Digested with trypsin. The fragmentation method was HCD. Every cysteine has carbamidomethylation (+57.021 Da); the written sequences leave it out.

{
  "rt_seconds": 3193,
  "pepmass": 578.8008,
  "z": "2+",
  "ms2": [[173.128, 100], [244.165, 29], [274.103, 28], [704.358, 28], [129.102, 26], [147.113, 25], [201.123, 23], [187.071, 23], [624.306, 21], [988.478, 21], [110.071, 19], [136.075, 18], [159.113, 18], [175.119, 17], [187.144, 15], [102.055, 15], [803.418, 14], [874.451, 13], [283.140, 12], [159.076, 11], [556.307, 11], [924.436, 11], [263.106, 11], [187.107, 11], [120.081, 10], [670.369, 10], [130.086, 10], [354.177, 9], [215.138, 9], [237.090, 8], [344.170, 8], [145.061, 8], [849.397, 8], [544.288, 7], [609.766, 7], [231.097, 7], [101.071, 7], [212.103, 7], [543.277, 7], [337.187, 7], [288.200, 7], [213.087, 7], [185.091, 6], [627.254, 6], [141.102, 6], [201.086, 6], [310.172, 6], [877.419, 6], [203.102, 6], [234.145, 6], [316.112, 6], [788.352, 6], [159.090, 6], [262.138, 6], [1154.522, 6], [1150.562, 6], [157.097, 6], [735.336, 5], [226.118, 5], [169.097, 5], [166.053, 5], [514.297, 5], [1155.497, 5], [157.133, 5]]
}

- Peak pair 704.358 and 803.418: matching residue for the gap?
  The gap is 99.060, which matches valine (V), residue mass 99.068.

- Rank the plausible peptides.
  #1 APNAVSEAELR, probability 99%

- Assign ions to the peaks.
  y1 +R = 175.119; y2 +L = 288.200; y6 = 704.358; y7 +V = 803.418; y8 +A = 874.451; y10++ +PN = 543.277; b2 +AP = 169.097; b3 +N = 283.140; b4 +A = 354.177; y6-NH3++ = 344.170; a2 = 141.102; E immonium = 102.055

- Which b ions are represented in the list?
  b2, b3 and b4.

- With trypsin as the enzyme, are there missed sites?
  Missed cleavages: none.

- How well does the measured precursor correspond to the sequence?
  With a calculated m/z of 578.8015, the error comes to -1.2 ppm.

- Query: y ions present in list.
  y1, y2, y6, y7, y8 and y10.